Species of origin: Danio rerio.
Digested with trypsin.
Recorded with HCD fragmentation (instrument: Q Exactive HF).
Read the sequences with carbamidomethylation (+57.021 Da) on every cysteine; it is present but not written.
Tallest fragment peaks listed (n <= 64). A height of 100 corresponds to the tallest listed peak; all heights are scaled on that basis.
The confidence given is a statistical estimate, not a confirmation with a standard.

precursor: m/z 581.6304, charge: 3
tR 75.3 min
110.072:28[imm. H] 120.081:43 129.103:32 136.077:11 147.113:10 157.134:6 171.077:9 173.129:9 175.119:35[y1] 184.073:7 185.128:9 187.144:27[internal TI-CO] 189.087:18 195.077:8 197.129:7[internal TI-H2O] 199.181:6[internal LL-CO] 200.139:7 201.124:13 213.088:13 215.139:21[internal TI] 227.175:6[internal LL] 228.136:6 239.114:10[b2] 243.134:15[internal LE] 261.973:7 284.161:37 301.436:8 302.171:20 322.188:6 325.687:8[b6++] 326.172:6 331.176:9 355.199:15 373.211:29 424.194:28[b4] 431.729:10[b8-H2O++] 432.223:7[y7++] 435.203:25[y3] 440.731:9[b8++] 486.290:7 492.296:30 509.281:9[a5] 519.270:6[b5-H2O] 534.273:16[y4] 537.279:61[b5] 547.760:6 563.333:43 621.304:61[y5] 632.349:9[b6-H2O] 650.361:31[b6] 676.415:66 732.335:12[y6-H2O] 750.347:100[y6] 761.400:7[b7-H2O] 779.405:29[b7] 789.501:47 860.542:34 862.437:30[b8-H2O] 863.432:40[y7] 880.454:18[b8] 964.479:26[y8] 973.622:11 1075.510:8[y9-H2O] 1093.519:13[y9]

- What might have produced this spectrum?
    HTGQLLETIESVMER 99%
Further peaks fit a co-eluting peptide: STLAILAGLFR, charge 2, m/z 581.35; its peaks: b2 at 189.087 | b3 at 302.171 | y2 at 322.188 | b4 at 373.211 | b5 at 486.290 | y4 at 492.296 | y5 at 563.333 | y6 at 676.415 | y7 at 789.501 | y8 at 860.542 | y9 at 973.622